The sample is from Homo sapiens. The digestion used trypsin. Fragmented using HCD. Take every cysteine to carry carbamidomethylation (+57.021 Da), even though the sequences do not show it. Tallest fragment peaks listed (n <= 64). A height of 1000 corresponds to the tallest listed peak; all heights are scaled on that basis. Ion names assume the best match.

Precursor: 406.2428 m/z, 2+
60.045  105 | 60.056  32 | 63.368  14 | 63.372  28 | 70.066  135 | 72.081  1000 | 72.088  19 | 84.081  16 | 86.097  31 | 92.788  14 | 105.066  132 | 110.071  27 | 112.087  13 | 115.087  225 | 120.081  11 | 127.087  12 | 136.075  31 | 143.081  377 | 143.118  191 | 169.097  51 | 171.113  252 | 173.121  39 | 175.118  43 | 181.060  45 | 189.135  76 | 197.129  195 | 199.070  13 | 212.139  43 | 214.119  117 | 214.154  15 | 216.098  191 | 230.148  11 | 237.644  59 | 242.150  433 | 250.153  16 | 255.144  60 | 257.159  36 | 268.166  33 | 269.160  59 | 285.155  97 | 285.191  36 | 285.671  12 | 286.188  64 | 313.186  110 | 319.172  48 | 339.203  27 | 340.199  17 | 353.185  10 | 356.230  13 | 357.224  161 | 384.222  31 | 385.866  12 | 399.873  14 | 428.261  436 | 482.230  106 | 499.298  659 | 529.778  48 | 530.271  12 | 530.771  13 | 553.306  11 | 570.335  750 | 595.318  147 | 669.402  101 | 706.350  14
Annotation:
y1 189.135
y2 286.188
y3 357.224
y4 428.261
y5 499.298
y5^2 250.153
y6 570.335
y6^2 285.671
y7 669.402
b2 143.081
b3 242.150
b4 313.186
b5 384.222
y2-NH3 269.160
y3-NH3 340.199
y6-NH3 553.306
a2 115.087
a3 214.154
a4 285.191
a5 356.230
internal AV-CO 143.118
internal AP 169.097
internal AV 171.113
internal AAA 214.119
internal AAAA 285.155
imm. P 70.066
imm. V 72.081
Peptide matches: {"AAVAAAAPR(me)": "99%"}
Mods: methylation on R9
Formula: C35H62N12O10
Error: -0.2 ppm
Precursor neutral mass: 810.471 Da
Residues whose order the peaks leave open: none